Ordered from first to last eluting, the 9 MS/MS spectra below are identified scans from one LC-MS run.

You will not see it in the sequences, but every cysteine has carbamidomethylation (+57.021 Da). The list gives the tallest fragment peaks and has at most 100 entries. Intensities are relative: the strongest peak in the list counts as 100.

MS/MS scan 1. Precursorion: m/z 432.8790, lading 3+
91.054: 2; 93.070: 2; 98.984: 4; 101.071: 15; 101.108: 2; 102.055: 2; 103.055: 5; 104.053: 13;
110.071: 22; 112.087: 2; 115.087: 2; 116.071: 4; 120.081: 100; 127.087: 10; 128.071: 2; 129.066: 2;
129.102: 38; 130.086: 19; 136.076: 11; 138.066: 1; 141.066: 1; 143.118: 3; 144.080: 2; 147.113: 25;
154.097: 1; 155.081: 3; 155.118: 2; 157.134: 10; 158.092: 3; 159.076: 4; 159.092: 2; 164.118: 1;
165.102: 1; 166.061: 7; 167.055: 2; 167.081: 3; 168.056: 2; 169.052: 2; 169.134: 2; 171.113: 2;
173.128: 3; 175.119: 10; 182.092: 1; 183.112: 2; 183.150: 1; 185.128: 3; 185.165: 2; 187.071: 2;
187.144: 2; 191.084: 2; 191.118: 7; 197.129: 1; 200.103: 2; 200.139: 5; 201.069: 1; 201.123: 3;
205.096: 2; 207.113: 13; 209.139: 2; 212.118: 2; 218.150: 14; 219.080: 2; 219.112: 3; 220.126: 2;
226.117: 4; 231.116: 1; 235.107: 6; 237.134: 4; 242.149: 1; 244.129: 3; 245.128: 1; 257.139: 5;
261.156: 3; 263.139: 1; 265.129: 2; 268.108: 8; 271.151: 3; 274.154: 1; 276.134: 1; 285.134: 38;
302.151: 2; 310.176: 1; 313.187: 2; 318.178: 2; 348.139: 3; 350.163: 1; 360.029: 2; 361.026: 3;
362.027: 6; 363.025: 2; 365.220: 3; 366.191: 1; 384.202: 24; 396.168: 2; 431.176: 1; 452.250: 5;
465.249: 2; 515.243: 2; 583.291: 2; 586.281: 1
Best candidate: FHVMAQMSFAK
Posterior probability: 99%
Interpreted peaks: 120.081 (imm. F); 129.102 (y1-H2O); 285.134 (b2); 147.113 (y1); 384.202 (b3); 110.071 (imm. H); 130.086 (y1-NH3); 101.071 (imm. Q); 218.150 (y2); 104.053 (imm. M); 207.113 (int SF-CO); 191.118 (int FA-CO); 235.107 (int SF); 452.250 (y4); 257.139 (a2); 200.139 (y2-H2O); 237.134 (int HV); 219.112 (int FA); 201.123 (y2-NH3); 365.220 (y3); 183.112 (y3^2); 200.103 (int AQ); 101.108 (imm. K); 302.151 (int VMA); 219.080 (int MS); 515.243 (b4); 191.084 (int MS-CO); 209.139 (int HV-CO); 583.291 (y5); 231.116 (int VM); 586.281 (b5); 201.069 (int MS-H2O); 366.191 (b3-H2O)

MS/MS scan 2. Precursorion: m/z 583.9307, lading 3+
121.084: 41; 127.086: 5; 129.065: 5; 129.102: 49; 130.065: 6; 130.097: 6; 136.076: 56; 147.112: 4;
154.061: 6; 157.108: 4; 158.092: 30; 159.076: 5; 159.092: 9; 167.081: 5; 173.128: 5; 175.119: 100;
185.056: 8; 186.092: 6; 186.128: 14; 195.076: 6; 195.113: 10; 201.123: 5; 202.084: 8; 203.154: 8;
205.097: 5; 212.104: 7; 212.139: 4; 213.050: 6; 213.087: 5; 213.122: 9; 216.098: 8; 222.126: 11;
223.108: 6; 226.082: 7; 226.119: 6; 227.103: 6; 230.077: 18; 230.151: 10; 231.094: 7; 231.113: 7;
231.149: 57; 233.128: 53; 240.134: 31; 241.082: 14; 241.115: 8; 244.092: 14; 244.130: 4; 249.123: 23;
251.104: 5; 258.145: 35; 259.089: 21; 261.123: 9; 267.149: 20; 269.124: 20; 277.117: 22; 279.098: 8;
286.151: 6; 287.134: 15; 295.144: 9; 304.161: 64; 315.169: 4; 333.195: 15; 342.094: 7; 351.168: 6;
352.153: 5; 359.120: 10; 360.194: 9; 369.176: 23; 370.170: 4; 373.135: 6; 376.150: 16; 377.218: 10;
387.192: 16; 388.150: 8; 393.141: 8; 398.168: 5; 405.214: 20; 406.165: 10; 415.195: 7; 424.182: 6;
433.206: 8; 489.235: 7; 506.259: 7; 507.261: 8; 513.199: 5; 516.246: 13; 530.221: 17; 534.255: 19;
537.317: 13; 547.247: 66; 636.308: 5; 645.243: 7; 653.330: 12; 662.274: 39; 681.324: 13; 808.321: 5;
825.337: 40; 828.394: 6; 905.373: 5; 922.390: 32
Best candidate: KEEFFFPYDNEER
Posterior probability: 99%
Interpreted peaks: 175.119 (y1); 547.247 (y4); 304.161 (y2); 136.076 (imm. Y); 233.128 (int PY-CO); 825.337 (y6); 662.274 (y5); 258.145 (b2); 922.390 (y7); 240.134 (b2-H2O); 158.092 (y1-NH3); 369.176 (b3-H2O); 249.123 (int EF-CO); 277.117 (int EF); 267.149 (int FF-CO); 534.255 (b4); 230.077 (int DN); 530.221 (y4-NH3); 376.150 (int PYD); 287.134 (y2-NH3); 244.092 (int NE); 681.324 (b5); 516.246 (b4-H2O); 653.330 (a5); 359.120 (int DNE); 230.151 (a2); 295.144 (int FF); 261.123 (int PY); 433.206 (y3); 241.115 (b2-NH3); 279.098 (int YD); 202.084 (int DN-CO); 216.098 (int NE-CO); 393.141 (int YDN); 506.259 (a4); 226.082 (int NE-H2O); 415.195 (y3-H2O); 645.243 (y5-NH3); 373.135 (int NEE); 286.151 (y2-H2O); 828.394 (b6); 251.104 (int YD-CO); 157.108 (y1-H2O)

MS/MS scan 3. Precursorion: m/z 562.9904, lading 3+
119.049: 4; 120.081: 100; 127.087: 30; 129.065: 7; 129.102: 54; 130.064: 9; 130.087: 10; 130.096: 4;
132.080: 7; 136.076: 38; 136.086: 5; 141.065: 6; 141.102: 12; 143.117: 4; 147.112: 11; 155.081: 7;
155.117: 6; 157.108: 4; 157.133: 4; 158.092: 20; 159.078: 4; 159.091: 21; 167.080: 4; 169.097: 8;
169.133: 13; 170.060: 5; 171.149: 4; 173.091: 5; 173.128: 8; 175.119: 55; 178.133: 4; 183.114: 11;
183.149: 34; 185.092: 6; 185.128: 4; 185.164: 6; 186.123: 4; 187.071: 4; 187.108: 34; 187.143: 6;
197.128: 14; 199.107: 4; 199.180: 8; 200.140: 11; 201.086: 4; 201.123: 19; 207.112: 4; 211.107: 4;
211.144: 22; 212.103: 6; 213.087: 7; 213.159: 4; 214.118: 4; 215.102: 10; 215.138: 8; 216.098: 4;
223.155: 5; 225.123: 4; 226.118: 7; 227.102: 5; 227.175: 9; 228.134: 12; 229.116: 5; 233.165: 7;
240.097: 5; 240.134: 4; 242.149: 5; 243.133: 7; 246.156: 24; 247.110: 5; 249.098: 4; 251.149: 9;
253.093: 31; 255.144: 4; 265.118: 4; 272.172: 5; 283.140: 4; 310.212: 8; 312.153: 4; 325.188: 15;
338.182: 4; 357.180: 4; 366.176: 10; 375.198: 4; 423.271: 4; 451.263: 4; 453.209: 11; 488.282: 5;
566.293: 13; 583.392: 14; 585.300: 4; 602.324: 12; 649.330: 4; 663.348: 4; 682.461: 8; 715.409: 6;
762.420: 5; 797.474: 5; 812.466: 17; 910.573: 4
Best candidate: LSLHDPVLPLNIEAR
Posterior probability: 99%
Interpreted peaks: 175.119 (y1); 246.156 (y2); 158.092 (y1-NH3); 201.123 (b2); 812.466 (y7); 325.188 (int PLN); 566.293 (b5); 602.324 (y5); 453.209 (int SLHD); 183.114 (b2-H2O); 366.176 (int LHD); 310.212 (int PVL); 173.128 (a2); 715.409 (y6); 488.282 (y4); 762.420 (b7); 375.198 (y3); 663.348 (b6); 157.108 (y1-H2O); 338.182 (int SLH); 312.153 (int DPV); 357.180 (int NIE); 423.271 (a4); 585.300 (y5-NH3); 451.263 (b4)

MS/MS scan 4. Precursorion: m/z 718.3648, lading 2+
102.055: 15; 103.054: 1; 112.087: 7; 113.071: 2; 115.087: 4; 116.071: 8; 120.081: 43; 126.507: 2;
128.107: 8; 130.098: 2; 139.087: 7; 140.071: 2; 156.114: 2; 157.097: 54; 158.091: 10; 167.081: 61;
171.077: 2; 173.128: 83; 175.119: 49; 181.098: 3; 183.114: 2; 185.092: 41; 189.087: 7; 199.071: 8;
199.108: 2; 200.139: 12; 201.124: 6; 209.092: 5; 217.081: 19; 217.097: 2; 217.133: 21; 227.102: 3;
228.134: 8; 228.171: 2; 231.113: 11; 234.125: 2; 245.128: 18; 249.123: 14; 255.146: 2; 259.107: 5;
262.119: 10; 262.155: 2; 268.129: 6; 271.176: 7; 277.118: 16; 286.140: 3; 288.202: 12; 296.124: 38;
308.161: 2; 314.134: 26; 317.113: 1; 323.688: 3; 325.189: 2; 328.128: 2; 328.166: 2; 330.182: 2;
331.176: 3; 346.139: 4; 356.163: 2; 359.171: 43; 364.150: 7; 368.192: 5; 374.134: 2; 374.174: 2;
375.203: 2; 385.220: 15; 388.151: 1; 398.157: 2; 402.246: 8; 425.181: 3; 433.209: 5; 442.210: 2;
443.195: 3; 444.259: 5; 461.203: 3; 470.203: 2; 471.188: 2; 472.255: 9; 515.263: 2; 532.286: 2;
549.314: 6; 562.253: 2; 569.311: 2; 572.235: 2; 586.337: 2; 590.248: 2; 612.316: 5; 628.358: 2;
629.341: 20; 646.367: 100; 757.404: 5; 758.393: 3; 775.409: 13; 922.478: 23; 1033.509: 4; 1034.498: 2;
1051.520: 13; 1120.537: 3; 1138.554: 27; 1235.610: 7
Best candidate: SLPSEFEPFNLR
Posterior probability: 99%
Interpreted peaks: 646.367 (y5); 173.128 (a2); 167.081 (int PS-H2O); 157.097 (int PS-CO); 175.119 (y1); 359.171 (int PFN); 120.081 (imm. F); 185.092 (int PS); 296.124 (int PSE-H2O); 1138.554 (y9); 314.134 (int PSE); 922.478 (y7); 217.133 (int PF-CO); 629.341 (y5-NH3); 217.081 (int SE); 245.128 (int PF); 277.118 (int EF); 102.055 (imm. E); 385.220 (y3-NH3); 249.123 (int EF-CO); 775.409 (y6); 1051.520 (y8); 288.202 (y2); 200.139 (int NL-CO); 158.091 (y1-NH3); 262.119 (int FN); 472.255 (int PFNL); 228.134 (int NL); 199.071 (int SE-H2O); 402.246 (y3); 112.087 (imm. R-NH3); 189.087 (int SE-CO); 271.176 (y2-NH3); 1235.610 (y10); 364.150 (int SEF); 549.314 (y4); 201.124 (b2); 757.404 (y6-H2O); 259.107 (int EF-H2O); 209.092 (int EP-H2O); 346.139 (int SEF-H2O); 1033.509 (y8-H2O); 461.203 (int PSEF); 227.102 (int EP); 1120.537 (y9-H2O); 532.286 (y4-NH3); 590.248 (int PSEFE); 374.174 (int FEP); 234.125 (int FN-CO); 199.108 (int EP-CO); 375.203 (int FNL); 356.163 (int FEP-H2O); 183.114 (b2-H2O)

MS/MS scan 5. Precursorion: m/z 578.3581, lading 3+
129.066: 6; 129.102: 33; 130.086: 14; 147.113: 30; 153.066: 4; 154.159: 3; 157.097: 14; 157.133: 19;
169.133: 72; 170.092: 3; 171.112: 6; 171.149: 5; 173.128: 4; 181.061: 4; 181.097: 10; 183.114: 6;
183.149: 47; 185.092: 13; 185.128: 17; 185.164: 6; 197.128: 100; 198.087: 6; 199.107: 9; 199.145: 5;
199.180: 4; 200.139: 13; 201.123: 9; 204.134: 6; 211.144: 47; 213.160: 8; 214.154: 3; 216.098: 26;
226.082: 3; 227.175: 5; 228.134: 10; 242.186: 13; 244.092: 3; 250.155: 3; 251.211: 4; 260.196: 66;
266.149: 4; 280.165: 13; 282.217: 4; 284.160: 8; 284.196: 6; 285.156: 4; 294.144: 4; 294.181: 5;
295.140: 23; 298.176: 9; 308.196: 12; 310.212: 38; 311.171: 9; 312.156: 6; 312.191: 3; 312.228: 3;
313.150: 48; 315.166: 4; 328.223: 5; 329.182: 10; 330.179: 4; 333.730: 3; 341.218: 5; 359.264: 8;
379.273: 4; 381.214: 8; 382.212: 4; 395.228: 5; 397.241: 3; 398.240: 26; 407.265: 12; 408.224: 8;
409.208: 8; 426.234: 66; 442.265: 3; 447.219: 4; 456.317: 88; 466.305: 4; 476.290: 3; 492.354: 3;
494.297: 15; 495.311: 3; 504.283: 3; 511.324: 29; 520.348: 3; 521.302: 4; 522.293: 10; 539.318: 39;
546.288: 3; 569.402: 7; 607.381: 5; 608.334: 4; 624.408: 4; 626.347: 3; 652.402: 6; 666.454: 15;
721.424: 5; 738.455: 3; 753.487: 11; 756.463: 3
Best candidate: LPTNILSQISPLPVLK
Posterior probability: 99%
Interpreted peaks: 456.317 (y4); 426.234 (b4); 260.196 (y2); 313.150 (int PTN); 183.149 (a2); 211.144 (b2); 539.318 (b5); 310.212 (int LPV); 129.102 (y1-H2O); 147.113 (y1); 511.324 (a5); 398.240 (a4); 295.140 (int PTN-H2O); 666.454 (y6); 130.086 (y1-NH3); 242.186 (y2-H2O); 280.165 (int ISP-H2O); 308.196 (int PLP); 407.265 (int PLPV); 753.487 (y7); 329.182 (int TNI); 522.293 (b5-NH3); 311.171 (int TNI-H2O); 298.176 (int ISP); 408.224 (b4-H2O); 359.264 (y3); 409.208 (b4-NH3); 569.402 (y5); 652.402 (b6); 284.196 (a3); 294.181 (b3-H2O); 721.424 (b7-H2O); 341.218 (int NIL); 395.228 (int SPLP); 521.302 (b5-H2O); 624.408 (a6); 312.191 (b3); 520.348 (int PLPVL); 442.265 (int TNIL); 626.347 (int PTNILS); 333.730 (y6^2)

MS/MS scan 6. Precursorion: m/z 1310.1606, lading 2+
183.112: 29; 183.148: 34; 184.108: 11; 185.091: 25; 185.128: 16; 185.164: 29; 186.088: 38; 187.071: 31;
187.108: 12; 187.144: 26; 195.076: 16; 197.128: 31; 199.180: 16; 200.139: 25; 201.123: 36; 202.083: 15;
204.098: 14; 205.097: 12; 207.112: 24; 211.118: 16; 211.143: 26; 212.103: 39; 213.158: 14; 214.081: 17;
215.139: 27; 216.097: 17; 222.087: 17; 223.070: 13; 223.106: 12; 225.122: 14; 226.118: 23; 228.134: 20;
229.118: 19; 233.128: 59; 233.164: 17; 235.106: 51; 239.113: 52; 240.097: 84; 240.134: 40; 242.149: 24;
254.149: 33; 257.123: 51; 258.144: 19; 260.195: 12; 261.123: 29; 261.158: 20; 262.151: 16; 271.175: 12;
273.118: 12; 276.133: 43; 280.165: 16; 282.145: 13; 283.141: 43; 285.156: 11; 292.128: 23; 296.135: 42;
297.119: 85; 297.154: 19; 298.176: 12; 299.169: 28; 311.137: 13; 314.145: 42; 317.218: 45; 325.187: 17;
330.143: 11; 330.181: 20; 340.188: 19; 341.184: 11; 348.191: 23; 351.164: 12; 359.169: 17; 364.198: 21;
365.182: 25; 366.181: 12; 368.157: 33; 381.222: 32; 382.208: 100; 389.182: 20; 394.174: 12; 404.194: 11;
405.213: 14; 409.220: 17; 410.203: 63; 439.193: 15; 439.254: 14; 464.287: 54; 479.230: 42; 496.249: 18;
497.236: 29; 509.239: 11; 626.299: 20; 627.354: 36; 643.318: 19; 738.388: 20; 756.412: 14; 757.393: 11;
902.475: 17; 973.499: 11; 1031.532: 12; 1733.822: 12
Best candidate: QQGISFLIGDVESSQGAFQYFGLK
Posterior probability: 90%
Interpreted peaks: 297.119 (b3-NH3); 240.097 (b2-NH3); 410.203 (b4-NH3); 464.287 (y4); 239.113 (b2-H2O); 257.123 (b2); 317.218 (y3); 276.133 (int GAF); 296.135 (b3-H2O); 314.145 (b3); 240.134 (int GIS-H2O); 627.354 (y5); 368.157 (int YFG); 497.236 (b5-NH3); 299.169 (int QGI); 348.191 (int ISF); 330.181 (int ISF-H2O); 738.388 (y6-NH3); 258.144 (int GIS); 643.318 (b6-H2O); 496.249 (b5-H2O); 409.220 (b4-H2O); 902.475 (y7); 439.193 (int FQY); 405.213 (int GISF); 756.412 (b7-H2O); 273.118 (int SQG); 260.195 (y2); 757.393 (b7-NH3); 973.499 (y8); 404.194 (int QGAF)

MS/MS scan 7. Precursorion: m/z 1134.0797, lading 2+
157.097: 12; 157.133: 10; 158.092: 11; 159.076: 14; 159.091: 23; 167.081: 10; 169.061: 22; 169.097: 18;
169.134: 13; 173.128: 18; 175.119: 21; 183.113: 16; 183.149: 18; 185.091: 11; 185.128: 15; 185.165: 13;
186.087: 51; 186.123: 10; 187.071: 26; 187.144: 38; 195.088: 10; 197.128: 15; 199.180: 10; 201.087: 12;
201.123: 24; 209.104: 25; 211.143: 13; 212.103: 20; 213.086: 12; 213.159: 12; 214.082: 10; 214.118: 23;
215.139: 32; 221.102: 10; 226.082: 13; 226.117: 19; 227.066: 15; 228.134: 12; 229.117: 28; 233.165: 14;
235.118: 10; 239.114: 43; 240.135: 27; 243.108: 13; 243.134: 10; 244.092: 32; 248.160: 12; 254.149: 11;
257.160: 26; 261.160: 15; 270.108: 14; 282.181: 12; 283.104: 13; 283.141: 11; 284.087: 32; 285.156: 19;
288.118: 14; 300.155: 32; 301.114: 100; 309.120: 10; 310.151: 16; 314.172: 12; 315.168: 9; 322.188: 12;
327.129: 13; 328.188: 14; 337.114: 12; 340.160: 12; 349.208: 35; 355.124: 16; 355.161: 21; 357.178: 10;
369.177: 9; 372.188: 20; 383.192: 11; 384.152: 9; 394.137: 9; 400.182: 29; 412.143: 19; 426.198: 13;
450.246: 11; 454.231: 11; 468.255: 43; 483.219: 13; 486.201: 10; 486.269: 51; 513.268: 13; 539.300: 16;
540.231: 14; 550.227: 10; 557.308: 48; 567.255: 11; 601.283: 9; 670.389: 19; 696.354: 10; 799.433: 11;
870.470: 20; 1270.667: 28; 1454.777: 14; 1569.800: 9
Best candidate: GQDAGGVLDAIGETIAEIAHTTK
Posterior probability: 99%
Interpreted peaks: 301.114 (b3); 486.269 (y4); 186.087 (b2); 557.308 (y5); 468.255 (y4-H2O); 349.208 (y3); 244.092 (int DAG); 284.087 (b3-NH3); 300.155 (int LDA); 1270.667 (y12); 214.118 (int GGV); 169.061 (b2-NH3); 870.470 (y8); 412.143 (b5-NH3); 670.389 (y6); 285.156 (int AGGV); 539.300 (y5-H2O); 310.151 (int AHT); 355.124 (b4-NH3); 288.118 (int GET); 1454.777 (y14); 270.108 (int GET-H2O); 328.188 (int VLD); 283.104 (b3-H2O); 248.160 (y2); 314.172 (int IAE); 322.188 (int IAH); 340.160 (int HTT); 158.092 (a2); 567.255 (b7-H2O); 799.433 (y7); 486.201 (b6); 357.178 (int DAIG); 1569.800 (y15)

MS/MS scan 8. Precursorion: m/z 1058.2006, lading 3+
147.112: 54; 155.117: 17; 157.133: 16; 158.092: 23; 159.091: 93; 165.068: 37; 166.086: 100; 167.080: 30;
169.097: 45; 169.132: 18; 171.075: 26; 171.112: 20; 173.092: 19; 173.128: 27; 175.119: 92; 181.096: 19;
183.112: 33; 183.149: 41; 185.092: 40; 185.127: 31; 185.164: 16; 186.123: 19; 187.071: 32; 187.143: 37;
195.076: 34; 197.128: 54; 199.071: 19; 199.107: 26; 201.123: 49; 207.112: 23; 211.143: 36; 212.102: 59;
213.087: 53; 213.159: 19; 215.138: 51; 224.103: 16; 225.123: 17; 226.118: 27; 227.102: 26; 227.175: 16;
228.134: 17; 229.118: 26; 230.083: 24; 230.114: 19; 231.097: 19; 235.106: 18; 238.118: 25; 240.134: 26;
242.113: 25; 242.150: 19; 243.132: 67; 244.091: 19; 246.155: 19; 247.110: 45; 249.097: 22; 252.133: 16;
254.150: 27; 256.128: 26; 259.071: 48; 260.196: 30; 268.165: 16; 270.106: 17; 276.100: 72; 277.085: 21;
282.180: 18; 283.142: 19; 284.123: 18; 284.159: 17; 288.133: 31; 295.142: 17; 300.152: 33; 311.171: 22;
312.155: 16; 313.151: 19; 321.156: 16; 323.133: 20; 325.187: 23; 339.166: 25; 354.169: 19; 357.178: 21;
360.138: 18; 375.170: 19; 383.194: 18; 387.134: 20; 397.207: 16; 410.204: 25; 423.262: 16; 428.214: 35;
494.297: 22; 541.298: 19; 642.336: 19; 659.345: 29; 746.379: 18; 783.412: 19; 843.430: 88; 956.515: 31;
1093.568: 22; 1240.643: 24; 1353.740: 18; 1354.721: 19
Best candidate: VM[+15.9949]QTWLPASTALLEMMIFHLPSPSTAQR
Posterior probability: 90%
Interpreted peaks: 159.091 (imm. W); 175.119 (y1); 843.430 (y8); 247.110 (b2); 183.112 (b2-CH4SO); 956.515 (y9); 659.345 (y6); 1240.643 (y11); 158.092 (y1-NH3); 311.171 (b3-CH4SO); 1093.568 (y10); 375.170 (b3); 746.379 (y7)

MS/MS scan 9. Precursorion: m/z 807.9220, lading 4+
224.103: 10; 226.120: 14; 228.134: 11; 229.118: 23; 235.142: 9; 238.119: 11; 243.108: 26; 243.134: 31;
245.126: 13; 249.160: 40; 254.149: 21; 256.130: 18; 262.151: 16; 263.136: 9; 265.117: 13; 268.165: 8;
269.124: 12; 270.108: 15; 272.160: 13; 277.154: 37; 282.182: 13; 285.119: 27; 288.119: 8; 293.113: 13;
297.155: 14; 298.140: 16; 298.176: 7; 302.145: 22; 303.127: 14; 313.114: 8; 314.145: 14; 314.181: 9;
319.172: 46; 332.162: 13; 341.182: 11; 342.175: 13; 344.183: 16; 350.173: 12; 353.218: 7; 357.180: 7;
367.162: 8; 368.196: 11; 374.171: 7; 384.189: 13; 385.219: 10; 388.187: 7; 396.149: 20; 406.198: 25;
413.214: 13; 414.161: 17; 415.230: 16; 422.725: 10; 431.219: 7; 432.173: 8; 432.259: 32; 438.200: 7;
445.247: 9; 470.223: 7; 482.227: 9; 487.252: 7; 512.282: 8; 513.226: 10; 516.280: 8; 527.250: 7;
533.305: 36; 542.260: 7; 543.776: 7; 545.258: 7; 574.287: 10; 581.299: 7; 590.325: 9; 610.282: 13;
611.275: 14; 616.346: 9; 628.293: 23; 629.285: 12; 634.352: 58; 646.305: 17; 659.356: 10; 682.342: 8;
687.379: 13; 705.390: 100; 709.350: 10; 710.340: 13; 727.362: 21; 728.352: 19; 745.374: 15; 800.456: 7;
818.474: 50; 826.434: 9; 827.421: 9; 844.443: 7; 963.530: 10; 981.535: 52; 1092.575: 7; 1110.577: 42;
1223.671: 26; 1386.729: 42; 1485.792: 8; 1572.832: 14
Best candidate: TLESNTVVAGGGAVESALSVYLEYLATTLGSR
Posterior probability: 99%
Interpreted peaks: 705.390 (y7); 634.352 (y6); 981.535 (y9); 818.474 (y8); 319.172 (y3); 1110.577 (y10); 1386.729 (y12); 249.160 (int YL-CO); 277.154 (int YL); 533.305 (y5); 432.259 (y4); 243.134 (int LE); 243.108 (int AGGG); 1223.671 (y11); 406.198 (int YLE); 229.118 (int VE); 628.293 (b6-H2O); 302.145 (y3-NH3); 727.362 (b7-H2O); 254.149 (int SAL-H2O); 728.352 (b7-NH3); 646.305 (b6); 262.151 (y2); 415.230 (y4-NH3); 344.183 (b3); 745.374 (b7); 270.108 (int ESA-H2O); 1572.832 (y14); 245.126 (y2-NH3); 332.162 (int SVY-H2O); 265.117 (int EY-CO); 272.160 (int SAL); 293.113 (int EY); 687.379 (y7-H2O); 350.173 (int SVY); 629.285 (b6-NH3); 228.134 (int VAG); 963.530 (y9-H2O); 827.421 (b8-NH3); 826.434 (b8-H2O); 616.346 (y6-H2O); 516.280 (y5-NH3); 1485.792 (y13); 432.173 (int ESNT); 288.119 (int ESA); 1092.575 (y10-H2O); 545.258 (b5); 800.456 (y8-H2O); 844.443 (b8); 527.250 (b5-H2O); 357.180 (int GAVE); 431.219 (b4); 388.187 (int YLE-H2O)

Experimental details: The peptides come from proteins digested with trypsin. Dissociation method: HCD.